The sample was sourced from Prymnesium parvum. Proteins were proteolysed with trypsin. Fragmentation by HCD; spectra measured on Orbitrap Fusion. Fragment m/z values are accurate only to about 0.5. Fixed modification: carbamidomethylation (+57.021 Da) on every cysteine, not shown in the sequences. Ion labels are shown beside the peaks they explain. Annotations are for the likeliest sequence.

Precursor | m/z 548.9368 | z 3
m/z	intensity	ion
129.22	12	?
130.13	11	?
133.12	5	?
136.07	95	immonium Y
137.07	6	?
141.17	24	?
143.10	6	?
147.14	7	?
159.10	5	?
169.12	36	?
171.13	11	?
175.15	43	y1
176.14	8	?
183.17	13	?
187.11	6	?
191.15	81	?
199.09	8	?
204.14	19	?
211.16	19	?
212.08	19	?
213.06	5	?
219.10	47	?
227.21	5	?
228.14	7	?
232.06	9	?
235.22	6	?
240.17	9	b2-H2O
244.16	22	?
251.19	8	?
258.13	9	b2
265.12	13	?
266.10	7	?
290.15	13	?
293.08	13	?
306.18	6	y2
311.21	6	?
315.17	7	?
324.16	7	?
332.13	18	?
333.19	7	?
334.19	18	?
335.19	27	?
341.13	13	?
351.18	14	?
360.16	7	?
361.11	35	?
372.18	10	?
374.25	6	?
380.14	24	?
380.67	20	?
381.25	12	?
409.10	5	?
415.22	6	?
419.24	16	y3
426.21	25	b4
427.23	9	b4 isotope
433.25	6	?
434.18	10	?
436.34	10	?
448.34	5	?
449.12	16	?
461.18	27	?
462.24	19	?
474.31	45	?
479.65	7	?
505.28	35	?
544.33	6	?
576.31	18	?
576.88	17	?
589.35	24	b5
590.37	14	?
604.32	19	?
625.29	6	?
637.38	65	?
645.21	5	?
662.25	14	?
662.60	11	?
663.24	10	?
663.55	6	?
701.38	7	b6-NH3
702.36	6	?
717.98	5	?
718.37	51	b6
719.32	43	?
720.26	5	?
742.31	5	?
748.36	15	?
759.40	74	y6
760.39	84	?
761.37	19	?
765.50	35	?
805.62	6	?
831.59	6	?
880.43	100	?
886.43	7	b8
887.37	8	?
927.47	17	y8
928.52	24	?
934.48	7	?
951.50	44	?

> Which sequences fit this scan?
{"KEPAYEPAPNEIMR": "99%"}

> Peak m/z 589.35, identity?
It is b5 at m/z 589.35: the first 5 residues (KEPAY), charge 1+.